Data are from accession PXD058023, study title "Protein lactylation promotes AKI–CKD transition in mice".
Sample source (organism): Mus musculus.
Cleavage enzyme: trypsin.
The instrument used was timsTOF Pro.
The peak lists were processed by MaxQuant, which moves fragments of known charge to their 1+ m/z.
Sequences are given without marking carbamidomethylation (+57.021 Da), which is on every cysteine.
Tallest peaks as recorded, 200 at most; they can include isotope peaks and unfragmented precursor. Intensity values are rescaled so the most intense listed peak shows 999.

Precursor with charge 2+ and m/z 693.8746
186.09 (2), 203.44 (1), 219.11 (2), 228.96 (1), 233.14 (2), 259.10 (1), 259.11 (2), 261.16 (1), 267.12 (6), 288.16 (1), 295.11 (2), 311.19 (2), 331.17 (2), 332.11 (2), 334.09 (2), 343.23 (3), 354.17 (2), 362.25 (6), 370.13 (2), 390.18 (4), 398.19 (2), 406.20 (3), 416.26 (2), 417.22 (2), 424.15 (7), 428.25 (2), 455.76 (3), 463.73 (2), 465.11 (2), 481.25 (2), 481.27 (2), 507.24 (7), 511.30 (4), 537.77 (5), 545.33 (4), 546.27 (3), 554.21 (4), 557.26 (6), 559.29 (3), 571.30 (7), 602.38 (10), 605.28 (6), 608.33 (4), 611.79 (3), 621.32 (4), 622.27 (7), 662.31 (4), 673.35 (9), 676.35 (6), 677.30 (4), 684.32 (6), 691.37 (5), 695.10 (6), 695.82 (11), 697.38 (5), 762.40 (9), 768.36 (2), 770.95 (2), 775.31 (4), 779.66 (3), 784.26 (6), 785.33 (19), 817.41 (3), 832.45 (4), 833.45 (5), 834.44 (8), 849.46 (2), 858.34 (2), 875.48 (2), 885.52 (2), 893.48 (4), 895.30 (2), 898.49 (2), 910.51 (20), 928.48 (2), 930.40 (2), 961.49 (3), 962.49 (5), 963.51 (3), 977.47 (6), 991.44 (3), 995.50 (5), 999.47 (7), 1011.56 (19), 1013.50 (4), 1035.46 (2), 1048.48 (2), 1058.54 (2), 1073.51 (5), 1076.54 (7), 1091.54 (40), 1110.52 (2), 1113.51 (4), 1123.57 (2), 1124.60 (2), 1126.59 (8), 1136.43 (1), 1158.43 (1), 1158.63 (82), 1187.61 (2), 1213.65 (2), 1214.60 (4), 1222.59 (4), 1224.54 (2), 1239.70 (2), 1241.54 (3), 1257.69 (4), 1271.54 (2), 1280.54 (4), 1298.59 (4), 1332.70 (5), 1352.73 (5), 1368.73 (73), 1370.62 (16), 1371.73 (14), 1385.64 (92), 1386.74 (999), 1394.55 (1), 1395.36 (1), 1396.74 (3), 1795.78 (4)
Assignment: EVFTK(+86.04)ANHLNK
ID confidence: outside chance
Other contenders: EVFTKANHLNK(+86.04), outside chance
These differ only in where the modification sits.
Fragment ions for the leading candidate:
y2	261.16
y4	511.30
y7	910.51
y7++	455.76
y8	1011.56
y9	1158.63
y10	1257.69
b5	691.37
b6	762.40
b8	1013.50
b9	1126.59
y7-NH3	893.48
y9-NH3++	571.30
y10-H2O	1239.70
b5-H2O	673.35
b8-H2O	995.50
parent	1386.74